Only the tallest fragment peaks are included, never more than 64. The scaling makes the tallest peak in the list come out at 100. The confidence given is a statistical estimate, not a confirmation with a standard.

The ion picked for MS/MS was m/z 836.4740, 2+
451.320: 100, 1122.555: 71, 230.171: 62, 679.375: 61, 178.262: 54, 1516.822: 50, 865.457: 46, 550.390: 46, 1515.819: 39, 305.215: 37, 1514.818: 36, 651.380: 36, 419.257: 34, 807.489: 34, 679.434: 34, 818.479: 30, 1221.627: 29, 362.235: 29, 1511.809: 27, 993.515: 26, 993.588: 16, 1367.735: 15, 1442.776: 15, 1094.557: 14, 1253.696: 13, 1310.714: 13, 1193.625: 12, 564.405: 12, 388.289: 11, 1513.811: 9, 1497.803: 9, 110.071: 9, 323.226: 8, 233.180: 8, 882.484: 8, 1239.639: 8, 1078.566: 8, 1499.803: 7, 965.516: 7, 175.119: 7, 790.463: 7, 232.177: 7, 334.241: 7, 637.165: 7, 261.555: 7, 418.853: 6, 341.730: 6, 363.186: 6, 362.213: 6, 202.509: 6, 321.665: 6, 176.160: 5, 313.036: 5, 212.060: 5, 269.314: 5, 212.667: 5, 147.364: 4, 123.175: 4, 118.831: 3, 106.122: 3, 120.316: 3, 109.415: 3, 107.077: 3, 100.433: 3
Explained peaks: 451.320 y1, 550.390 y2, 679.434 y3, 807.489 y4, 1253.696 y7, 1310.714 y8, 362.235 b1, 419.257 b2, 679.375 b4, 865.457 b5, 993.515 b6, 1122.555 b7, 1221.627 b8, 790.463 y4-NH3, 334.241 a1, 651.380 a4, 965.516 a6, 1094.557 a7, 1193.625 a8, 305.215 whole tag
Peptide call: [TMTpro]-GGPYWQEVK[TMTpro]
Conf.: almost certain, 99%
Other possibilities: none
Modified residues: a TMTpro tag on the N-terminus and a TMTpro tag on K9; Calculated mass: 1670.9277 Da; Error: +3.4 ppm; Intensity explained: 54%; Bonds covered: 7 of 8; Organism: Mus musculus

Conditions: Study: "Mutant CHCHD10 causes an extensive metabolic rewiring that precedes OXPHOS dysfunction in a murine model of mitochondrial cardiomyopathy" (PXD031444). The sample material stems from Mus musculus. Sample conditions: material: heart. The peptides come from proteins digested with trypsin. Fragmentation: HCD; instrument: Orbitrap Fusion Lumos.